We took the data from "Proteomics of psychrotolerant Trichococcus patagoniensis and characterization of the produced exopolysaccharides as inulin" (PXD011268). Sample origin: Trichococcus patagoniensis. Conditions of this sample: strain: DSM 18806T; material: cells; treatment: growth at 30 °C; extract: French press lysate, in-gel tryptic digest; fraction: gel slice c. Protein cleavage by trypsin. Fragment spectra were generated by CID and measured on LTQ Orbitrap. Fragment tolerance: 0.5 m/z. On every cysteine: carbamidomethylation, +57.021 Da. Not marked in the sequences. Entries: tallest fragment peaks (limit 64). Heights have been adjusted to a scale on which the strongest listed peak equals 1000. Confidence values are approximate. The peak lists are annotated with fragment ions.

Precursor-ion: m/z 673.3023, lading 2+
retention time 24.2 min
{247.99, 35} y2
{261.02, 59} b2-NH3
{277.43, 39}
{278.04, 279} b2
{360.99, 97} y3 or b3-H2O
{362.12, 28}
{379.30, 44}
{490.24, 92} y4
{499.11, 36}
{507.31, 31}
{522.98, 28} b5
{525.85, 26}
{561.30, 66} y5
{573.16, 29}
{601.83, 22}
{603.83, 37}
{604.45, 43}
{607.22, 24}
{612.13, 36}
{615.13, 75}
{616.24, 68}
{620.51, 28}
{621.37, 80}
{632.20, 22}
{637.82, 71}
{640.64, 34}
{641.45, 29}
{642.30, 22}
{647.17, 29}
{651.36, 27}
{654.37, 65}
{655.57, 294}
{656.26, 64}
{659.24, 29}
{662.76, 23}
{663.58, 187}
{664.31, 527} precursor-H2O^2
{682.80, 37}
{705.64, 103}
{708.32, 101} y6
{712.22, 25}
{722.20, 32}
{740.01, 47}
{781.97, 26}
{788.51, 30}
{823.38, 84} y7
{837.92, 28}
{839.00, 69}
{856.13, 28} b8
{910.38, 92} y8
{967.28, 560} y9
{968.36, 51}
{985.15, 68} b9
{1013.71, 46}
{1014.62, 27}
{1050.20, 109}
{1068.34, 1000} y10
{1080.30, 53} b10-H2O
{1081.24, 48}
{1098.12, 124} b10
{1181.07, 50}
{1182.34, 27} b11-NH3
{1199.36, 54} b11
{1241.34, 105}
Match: NM(diox)TGSDFAEITK, probability 90%
Modified residues: dioxidation on M2; Calculated monoisotopic mass: 1344.5867 Da; Bonds covered: 10 of 11; Taxon: Trichococcus patagoniensis